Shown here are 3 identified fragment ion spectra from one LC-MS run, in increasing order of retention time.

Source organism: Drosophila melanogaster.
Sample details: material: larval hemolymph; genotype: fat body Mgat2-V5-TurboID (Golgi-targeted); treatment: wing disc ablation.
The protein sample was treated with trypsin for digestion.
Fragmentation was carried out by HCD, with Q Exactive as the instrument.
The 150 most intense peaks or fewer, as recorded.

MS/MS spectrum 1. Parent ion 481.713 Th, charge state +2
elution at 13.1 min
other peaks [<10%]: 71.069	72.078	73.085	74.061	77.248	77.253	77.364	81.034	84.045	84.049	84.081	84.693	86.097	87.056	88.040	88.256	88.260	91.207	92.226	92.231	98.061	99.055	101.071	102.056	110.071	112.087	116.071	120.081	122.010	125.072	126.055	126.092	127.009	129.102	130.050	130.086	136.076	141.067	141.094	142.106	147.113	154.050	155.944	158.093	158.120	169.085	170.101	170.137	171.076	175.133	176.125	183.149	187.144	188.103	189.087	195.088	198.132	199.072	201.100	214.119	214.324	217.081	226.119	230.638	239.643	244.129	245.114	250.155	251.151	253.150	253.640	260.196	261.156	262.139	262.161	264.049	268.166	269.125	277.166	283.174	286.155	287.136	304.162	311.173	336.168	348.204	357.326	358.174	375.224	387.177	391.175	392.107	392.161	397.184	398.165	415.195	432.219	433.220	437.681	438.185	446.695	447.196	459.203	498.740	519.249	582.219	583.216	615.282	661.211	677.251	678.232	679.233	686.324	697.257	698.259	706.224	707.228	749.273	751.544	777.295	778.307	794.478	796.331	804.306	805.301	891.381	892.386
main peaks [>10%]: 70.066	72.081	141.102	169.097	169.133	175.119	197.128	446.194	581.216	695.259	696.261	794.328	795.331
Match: APVNC[+45.9877]QER
Reliability: high, 90%
Other candidates: none
From protein: Hemolectin (Hml, Q9U5D0)
Location: 3538-3545
Protein's organism: Drosophila melanogaster
Fragment ions: 175.119 (y1), 304.162 (y2), 432.219 (y3), 581.216 (y4), 695.259 (y5), 794.328 (y6), 891.381 (y7), 446.194 (y7^2), 169.097 (b2), 268.166 (b3), 158.093 (y1-NH3), 287.136 (y2-NH3), 415.195 (y3-NH3), 677.251 (y5-H2O), 678.232 (y5-NH3), 777.295 (y6-NH3), 437.681 (y7-NH3^2), 250.155 (b3-H2O), 141.102 (a2), 169.133 (int(PV-CO)), 197.128 (int(PV)), 214.119 (int(VN)), 264.049 (int(NC[+45.9877])), 311.173 (int(PVN)), 392.107 (int(NC[+45.9877]Q)), 70.066 (P immonium), 72.081 (V immonium), 84.045 (E-H2O immonium), 87.056 (N immonium), 101.071 (Q immonium), 102.056 (E immonium), 112.087 (R-NH3 immonium), 71.069 (P immonium M+1), 73.085 (V immonium M+1), 142.106 (a2 M+1), 170.101 (b2 M+1), 170.137 (int(PV-CO) M+1), 176.125 (y1 M+1), 198.132 (int(PV) M+1), 433.220 (y3 M+1), 438.185 (y7-NH3^2 M+1), 446.695 (y7^2 M+1), 447.196 (y7^2 M+2), 582.219 (y4 M+1), 679.233 (y5-NH3 M+1), 696.261 (y5 M+1), 795.331 (y6 M+1), 796.331 (y6 M+2), 892.386 (y7 M+1)

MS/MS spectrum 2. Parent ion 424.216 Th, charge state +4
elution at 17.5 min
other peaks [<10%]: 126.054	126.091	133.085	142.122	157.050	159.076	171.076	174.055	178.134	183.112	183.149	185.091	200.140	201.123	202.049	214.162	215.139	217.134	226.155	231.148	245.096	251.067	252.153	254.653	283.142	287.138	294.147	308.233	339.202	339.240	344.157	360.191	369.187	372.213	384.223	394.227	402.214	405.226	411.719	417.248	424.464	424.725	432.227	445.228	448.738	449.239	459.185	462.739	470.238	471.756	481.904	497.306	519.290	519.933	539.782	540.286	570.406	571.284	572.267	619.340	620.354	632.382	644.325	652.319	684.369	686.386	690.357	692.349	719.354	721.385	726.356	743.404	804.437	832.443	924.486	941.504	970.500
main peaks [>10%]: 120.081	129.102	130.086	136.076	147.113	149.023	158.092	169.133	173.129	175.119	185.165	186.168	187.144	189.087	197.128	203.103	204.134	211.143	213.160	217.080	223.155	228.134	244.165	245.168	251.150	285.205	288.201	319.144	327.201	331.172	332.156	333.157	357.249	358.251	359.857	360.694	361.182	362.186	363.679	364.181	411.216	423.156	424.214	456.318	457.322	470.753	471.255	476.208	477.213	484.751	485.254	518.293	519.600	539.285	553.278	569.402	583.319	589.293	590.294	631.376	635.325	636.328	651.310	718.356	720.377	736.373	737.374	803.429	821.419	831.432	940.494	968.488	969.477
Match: HLTRPDTFHLDGER
Reliability: very high, 99%
Other candidates: none
From protein: Serpin 4 (Spn42Da, Q7K8Y5)
Location: 213-226
Protein's organism: Drosophila melanogaster
Fragment ions: 175.119 (y1), 361.182 (y3), 476.208 (y4), 589.293 (y5), 726.356 (y6), 363.679 (y6^2), 481.904 (y12^3), 519.600 (y13^3), 251.150 (b2), 254.653 (b4^2), 720.377 (b6), 360.694 (b6^2), 821.419 (b7), 411.216 (b7^2), 968.488 (b8), 484.751 (b8^2), 553.278 (b9^2), 369.187 (b9^3), 445.228 (b11^3), 158.092 (y1-NH3), 287.138 (y2-NH3), 344.157 (y3-NH3), 459.185 (y4-NH3), 571.284 (y5-H2O), 572.267 (y5-NH3), 402.214 (b7-H2O^2), 223.155 (a2), 940.494 (a8), 424.214 (prec^4), 470.238 (int(TRPD)), 120.081 (F immonium), 252.153 (b2 M+1), 362.186 (y3 M+1), 364.181 (y6^2 M+1), 411.719 (b7^2 M+1), 424.464 (prec^4 M+1), 477.213 (y4 M+1), 485.254 (b8^2 M+1), 519.933 (y13^3 M+1), 590.294 (y5 M+1), 721.385 (b6 M+1), 941.504 (a8 M+1)

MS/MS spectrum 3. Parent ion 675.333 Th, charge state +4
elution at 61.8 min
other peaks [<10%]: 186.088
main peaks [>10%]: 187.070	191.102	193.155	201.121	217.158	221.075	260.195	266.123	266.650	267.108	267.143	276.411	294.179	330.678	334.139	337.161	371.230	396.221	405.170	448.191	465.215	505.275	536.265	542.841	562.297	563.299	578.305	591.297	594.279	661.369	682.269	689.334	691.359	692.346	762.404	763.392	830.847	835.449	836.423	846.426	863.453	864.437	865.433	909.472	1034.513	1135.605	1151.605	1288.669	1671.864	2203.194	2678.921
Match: QAHQIQC[+45.9877]VEDLVHEIFTVGPNFK
Reliability: high, 90%
Other candidates: none
From protein: Large ribosomal subunit protein uL30 (RpL7, P32100)
Location: 184-206
Protein's organism: Drosophila melanogaster
Fragment ions: 294.179 (y2), 505.275 (y4), 562.297 (y5), 661.369 (y6), 762.404 (y7), 909.472 (y8), 1151.605 (y10), 1288.669 (y11), 337.161 (b3), 465.215 (b4), 578.305 (b5), 864.437 (y15-NH3^2), 448.191 (b4-NH3), 689.334 (b6-NH3), 201.121 (int(TV)), 266.123 (int(HQ)), 267.108 (int(HE)), 563.299 (y5 M+1)